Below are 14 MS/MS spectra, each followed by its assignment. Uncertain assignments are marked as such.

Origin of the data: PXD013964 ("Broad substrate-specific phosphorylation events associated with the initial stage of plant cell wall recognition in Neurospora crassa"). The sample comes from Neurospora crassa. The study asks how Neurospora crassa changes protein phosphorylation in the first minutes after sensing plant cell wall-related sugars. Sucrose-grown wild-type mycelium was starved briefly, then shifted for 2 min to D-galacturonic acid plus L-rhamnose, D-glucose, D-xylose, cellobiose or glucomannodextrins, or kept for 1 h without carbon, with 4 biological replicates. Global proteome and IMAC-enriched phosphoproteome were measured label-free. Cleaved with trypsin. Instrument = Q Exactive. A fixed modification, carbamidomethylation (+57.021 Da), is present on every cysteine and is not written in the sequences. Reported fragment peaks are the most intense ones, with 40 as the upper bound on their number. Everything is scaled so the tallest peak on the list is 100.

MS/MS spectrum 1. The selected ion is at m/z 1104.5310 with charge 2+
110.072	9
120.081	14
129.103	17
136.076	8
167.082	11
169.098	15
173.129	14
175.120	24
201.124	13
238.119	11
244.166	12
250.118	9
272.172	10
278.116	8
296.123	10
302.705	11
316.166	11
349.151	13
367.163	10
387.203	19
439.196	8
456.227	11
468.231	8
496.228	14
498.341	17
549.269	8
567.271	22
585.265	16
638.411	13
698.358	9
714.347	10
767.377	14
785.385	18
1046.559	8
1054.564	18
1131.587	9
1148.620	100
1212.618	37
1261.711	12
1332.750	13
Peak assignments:
ion	m/z
y1+	175.120
y4+	498.341
y11+	1212.618
b2+	201.124
y11-CH4SO+	1148.620
b6-H3PO4+	567.271
b7-H3PO4+	714.347
b8-H3PO4+	785.385
a2+	173.129
internal PAF	316.166
internal PAFA	387.203
imm F	120.081
Proposed peptides:
  SIES[+79.9663]PAFAIPANNNGM[+15.9949]PLIR (85%)
  S[+79.9663]IESPAFAIPANNNGM[+15.9949]PLIR (5%)
The site of the modification is ambiguous.
Elemental formula: C93H151N26O32PS | Cleavages seen: 4 of 19 | Protein's organism: Neurospora crassa

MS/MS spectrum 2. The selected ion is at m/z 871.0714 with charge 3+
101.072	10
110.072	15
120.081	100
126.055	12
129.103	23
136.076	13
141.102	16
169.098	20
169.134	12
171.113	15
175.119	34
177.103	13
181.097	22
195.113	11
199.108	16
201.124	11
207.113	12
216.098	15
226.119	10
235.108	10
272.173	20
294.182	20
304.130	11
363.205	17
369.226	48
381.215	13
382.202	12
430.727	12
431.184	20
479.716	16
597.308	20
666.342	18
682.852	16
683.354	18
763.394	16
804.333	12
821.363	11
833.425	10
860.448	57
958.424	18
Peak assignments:
ion	m/z
y1+	175.119
y2+	272.173
y3+	369.226
y7++	431.184
y8+	958.424
y8++	479.716
b7+	821.363
y6-H3PO4+	666.342
y7-H3PO4+	763.394
y7-H3PO4++	382.202
y8-H3PO4+	860.448
y8-H3PO4++	430.727
b7-NH3+	804.333
internal AP-CO	141.102
internal AP	169.098
internal PP	195.113
internal SF-CO	207.113
internal SF	235.108
internal PPV	294.182
internal APPP	363.205
internal PPVS	381.215
imm Q	101.072
imm F	120.081
Proposed peptides:
  VM[+15.9949]NNQFAPPVSFSFAPPPMS[+79.9663]PPR (90%)
Elemental formula: C116H172N29O34PS2 | Cleavages seen: 6 of 22 | Protein's organism: Neurospora crassa

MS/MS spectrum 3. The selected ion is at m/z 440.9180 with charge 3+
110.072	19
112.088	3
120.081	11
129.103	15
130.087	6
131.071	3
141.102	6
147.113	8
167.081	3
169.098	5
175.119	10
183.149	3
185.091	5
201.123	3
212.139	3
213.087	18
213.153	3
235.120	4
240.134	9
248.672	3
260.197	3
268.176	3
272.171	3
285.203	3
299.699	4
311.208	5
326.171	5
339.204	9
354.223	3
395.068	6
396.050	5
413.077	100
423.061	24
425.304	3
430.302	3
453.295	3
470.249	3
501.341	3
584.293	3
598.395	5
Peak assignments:
ion	m/z
y1+	147.113
y2+	260.197
y4+	430.302
y5+	501.341
y6+	598.395
y6++	299.699
b2+	285.203
y1-H2O+	129.103
y1-NH3+	130.087
b2-NH3+	268.176
b3-H3PO4+	354.223
b4-H3PO4+	453.295
imm R-NH3	112.088
Proposed peptides:
  RKS[+79.9663]VTAPAAVIK (65%)
  RKSVT[+79.9663]APAAVIK (25%)
The site of the modification is ambiguous.
Protein's organism: Neurospora crassa

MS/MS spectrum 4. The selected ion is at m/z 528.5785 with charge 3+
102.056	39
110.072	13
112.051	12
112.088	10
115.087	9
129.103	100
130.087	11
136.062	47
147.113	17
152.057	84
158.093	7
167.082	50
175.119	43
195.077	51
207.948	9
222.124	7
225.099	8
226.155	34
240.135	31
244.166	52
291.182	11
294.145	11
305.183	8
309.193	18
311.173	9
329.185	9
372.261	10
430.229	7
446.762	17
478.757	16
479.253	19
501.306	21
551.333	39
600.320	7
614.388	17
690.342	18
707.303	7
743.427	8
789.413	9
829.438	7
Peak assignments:
ion	m/z
y1+	147.113
y2+	244.166
y3+	372.261
y4+	501.306
y5+	614.388
y6+	743.427
b3+	329.185
b4+	430.229
y1-H2O+	129.103
y1-NH3+	130.087
y2-H2O+	226.155
b2-H2O+	240.135
b3-H2O+	311.173
a1+	102.056
Proposed peptides:
  EKATS[+79.9663]DEEIEKPK (85%)
  EKAT[+79.9663]SDEEIEKPK (15%)
The site of the modification is ambiguous.
Elemental formula: C63H107N16O29P | Cleavages seen: 8 of 12 | Protein's organism: Neurospora crassa

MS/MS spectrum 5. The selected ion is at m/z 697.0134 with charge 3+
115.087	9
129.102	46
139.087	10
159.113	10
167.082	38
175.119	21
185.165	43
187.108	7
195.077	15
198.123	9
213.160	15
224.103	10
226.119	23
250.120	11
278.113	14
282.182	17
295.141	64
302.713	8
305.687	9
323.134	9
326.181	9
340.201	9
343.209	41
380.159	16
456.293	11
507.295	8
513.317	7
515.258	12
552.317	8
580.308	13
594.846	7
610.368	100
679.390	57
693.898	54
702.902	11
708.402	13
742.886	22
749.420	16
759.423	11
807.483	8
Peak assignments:
ion	m/z
y1+	175.119
y3+	343.209
y4+	456.293
y5+	513.317
y6+	610.368
y6++	305.687
y15++	742.886
b2+	213.160
b3+	380.159
y3-NH3+	326.181
y7-H3PO4+	679.390
y7-H3PO4++	340.201
y8-H3PO4+	807.483
y13-H3PO4++	594.846
y15-H3PO4++	693.898
b3-H3PO4+	282.182
b5-H3PO4+	507.295
a2+	185.165
internal PQ-CO	198.123
internal PQ	226.119
Proposed peptides:
  VIS[+79.9663]PQPTGGGPLKS[+79.9663]PGLPAR (99%)
Elemental formula: C86H147N25O31P2 | Cleavages seen: 8 of 19 | Protein's organism: Neurospora crassa

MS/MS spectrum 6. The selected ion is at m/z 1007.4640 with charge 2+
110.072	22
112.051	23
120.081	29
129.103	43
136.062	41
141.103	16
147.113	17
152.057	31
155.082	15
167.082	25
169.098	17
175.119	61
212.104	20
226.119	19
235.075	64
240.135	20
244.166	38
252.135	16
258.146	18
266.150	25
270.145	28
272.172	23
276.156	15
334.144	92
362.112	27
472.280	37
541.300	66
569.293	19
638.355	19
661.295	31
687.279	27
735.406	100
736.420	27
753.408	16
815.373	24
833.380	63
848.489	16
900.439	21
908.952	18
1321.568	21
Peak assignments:
ion	m/z
y1+	147.113
y2+	276.156
y4+	472.280
y7+	833.380
b2+	235.075
b3+	334.144
y1-H2O+	129.103
y2-H2O+	258.146
y5-H3PO4+	541.300
y6-H3PO4+	638.355
y7-H3PO4+	735.406
y7-H2O+	815.373
y8-H3PO4+	848.489
b3-CH4SO+	270.145
internal PPS[+79.9663]	362.112
internal PPS[+79.9663]PVE	687.279
Proposed peptides:
  M[+15.9949]SVVNDSGVYLPPS[+79.9663]PVEK (99%)
Elemental formula: C85H137N20O32PS | Cleavages seen: 6 of 17 | Protein's organism: Neurospora crassa

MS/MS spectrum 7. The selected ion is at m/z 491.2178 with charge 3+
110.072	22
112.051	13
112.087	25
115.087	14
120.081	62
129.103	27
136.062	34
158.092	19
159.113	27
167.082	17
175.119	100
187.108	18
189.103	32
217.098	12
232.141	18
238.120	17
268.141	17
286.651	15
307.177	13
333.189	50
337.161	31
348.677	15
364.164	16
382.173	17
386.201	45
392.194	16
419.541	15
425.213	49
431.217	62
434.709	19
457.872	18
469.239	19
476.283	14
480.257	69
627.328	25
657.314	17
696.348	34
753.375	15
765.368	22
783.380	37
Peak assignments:
ion	m/z
y1+	175.119
b6+	696.348
b6++	348.677
b7+	783.380
b7++	392.194
y1-NH3+	158.092
b7-H2O+	765.368
imm R-NH3	112.087
imm F	120.081
Proposed peptides:
  RAFSFSSAS[+79.9663]EFR (80%)

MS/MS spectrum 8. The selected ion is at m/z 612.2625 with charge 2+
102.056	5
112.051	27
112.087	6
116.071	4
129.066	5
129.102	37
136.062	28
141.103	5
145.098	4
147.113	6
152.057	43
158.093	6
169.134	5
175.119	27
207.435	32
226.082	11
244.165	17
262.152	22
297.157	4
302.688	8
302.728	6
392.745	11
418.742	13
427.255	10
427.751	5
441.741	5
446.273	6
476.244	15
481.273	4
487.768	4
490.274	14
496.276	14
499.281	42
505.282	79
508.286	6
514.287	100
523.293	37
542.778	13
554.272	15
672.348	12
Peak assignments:
ion	m/z
y1+	175.119
y2+	262.152
y4+	446.273
y1-NH3+	158.093
y7-H3PO4++	392.745
y8-H3PO4++	476.244
imm R-NH3	112.087
Proposed peptides:
  SSS[+79.9663]IRS[+79.9663]AISR (55%)
  S[+79.9663]SSIRS[+79.9663]AISR (20%)
The site of the modification is ambiguous.

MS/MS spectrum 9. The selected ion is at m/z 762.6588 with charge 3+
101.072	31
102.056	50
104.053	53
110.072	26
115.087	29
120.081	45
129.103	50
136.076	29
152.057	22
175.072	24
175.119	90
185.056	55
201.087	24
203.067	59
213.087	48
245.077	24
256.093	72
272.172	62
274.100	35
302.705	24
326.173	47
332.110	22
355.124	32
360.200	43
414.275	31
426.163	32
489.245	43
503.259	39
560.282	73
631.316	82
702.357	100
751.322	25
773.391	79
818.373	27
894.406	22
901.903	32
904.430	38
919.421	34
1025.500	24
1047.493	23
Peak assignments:
ion	m/z
y1+	175.119
y3+	360.200
y4+	489.245
y5+	560.282
y6+	631.316
y7+	702.357
y8+	773.391
y9+	904.430
b2+	203.067
b2-H2O+	185.056
a2+	175.072
internal EA	201.087
internal PD	213.087
internal DE	245.077
internal PDL	326.173
imm E	102.056
imm M	104.053
Proposed peptides:
  DSSTAPDLIS[+79.9663]DEAMAAAAEANR (30%)
  DSS[+79.9663]TAPDLISDEAMAAAAEANR (25%)
  DSST[+79.9663]APDLISDEAMAAAAEANR (15%)
  DS[+79.9663]STAPDLISDEAMAAAAEANR (15%)
The site of the modification is ambiguous.
Protein's organism: Neurospora crassa

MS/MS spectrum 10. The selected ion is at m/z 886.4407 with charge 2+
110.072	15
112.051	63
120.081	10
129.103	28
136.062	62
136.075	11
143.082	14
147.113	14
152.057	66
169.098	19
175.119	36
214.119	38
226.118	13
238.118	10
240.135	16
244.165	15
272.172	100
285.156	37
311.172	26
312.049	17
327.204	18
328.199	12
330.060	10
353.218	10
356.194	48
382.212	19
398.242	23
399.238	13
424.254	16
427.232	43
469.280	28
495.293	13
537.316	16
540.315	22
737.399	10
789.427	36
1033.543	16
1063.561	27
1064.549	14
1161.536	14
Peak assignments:
ion	m/z
y1+	175.119
y2+	272.172
y10+	1161.536
b2+	143.082
b3+	214.119
b4+	285.156
b5+	356.194
b6+	427.232
b7+	540.315
y7-H3PO4+	737.399
y10-H3PO4+	1063.561
a5+	328.199
a6+	399.238
internal AAAL	327.204
internal ALAP	353.218
Proposed peptides:
  AAAAAALAPQTPT[+79.9663]PSTPR (40%)
  AAAAAALAPQT[+79.9663]PTPSTPR (30%)
  AAAAAALAPQTPTPST[+79.9663]PR (20%)
  AAAAAALAPQTPTPS[+79.9663]TPR (10%)
The site of the modification is ambiguous.
Protein's organism: Neurospora crassa

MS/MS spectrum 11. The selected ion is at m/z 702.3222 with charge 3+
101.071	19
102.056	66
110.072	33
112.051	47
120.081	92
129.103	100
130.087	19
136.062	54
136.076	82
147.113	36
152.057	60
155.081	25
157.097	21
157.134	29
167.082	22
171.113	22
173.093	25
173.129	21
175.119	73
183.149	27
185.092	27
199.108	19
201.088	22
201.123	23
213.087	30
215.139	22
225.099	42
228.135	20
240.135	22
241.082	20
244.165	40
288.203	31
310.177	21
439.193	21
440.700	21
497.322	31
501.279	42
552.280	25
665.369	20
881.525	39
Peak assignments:
ion	m/z
y1+	175.119
y5+	501.279
y8++	440.700
b2+	225.099
b4+	439.193
b5+	552.280
b6+	665.369
imm E	102.056
imm H	110.072
Proposed peptides:
  SHVDLLAEDSGTPTT[+79.9663]PTGAR (35%)
  SHVDLLAEDSGTPT[+79.9663]TPTGAR (25%)
  SHVDLLAEDSGT[+79.9663]PTTPTGAR (15%)
  SHVDLLAEDS[+79.9663]GTPTTPTGAR (10%)
The site of the modification is ambiguous.
Protein's organism: Neurospora crassa

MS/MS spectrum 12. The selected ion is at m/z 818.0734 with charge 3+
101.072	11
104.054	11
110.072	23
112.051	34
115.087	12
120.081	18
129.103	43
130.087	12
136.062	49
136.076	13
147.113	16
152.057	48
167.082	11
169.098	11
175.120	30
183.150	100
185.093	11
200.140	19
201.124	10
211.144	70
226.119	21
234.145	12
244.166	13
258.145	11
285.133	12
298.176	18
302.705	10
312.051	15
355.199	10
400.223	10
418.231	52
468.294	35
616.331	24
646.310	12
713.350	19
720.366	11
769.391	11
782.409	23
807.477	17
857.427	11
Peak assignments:
ion	m/z
y1+	147.113
y2+	234.145
y4+	418.231
y6+	616.331
b2+	211.144
y1-H2O+	129.103
y1-NH3+	130.087
y4-H2O+	400.223
y8-H3PO4+	782.409
a2+	183.150
internal LGS	258.145
internal PIS	298.176
imm M	104.054
Proposed peptides:
  IPISATLGSM[+15.9949]PSTTKAPS[+79.9663]PTPSSK (80%)

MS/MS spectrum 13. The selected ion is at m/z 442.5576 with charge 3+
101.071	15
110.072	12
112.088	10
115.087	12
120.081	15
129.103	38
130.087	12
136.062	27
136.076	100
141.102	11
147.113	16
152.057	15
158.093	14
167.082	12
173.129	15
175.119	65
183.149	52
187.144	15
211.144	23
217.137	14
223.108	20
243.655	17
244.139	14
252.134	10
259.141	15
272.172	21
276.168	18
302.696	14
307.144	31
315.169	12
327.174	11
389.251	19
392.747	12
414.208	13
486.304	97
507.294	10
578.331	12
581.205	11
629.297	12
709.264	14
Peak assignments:
ion	m/z
y1+	175.119
y2+	276.168
y3+	389.251
y4+	486.304
y4++	243.655
b2+	244.139
y1-NH3+	158.093
y2-NH3+	259.141
b3-H3PO4+	327.174
b4-H3PO4+	414.208
b5-H2O+	581.205
b6-H3PO4+	629.297
b6-H2O+	709.264
imm Q	101.071
imm R-NH3	112.088
Proposed peptides:
  RST[+79.9663]SSQLPITR (50%)
  RSTS[+79.9663]SQLPITR (25%)
  RS[+79.9663]TSSQLPITR (15%)
  RSTSS[+79.9663]QLPITR (10%)
The site of the modification is ambiguous.
Protein's organism: Neurospora crassa

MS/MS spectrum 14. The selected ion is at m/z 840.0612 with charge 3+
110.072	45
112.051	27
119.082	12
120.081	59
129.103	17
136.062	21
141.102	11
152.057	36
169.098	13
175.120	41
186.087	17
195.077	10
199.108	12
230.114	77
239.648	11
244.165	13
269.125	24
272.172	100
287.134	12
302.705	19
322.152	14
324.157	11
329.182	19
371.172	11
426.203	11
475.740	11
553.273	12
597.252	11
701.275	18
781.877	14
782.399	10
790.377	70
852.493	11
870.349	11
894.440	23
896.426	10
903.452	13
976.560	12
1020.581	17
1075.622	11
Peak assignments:
ion	m/z
y1+	175.120
y2+	272.172
y8++	475.740
b2+	230.114
b3+	329.182
y8-H3PO4+	852.493
y10-H3PO4+	1020.581
internal PPE	324.157
internal PPETGD	597.252
Proposed peptides:
  TQVPPETGDSADTTPAPTIVTS[+79.9663]PR (65%)
  TQVPPETGDSADTTPAPTIVT[+79.9663]SPR (15%)
  TQVPPETGDSADTTPAPT[+79.9663]IVTSPR (10%)
The site of the modification is ambiguous.
Protein's organism: Neurospora crassa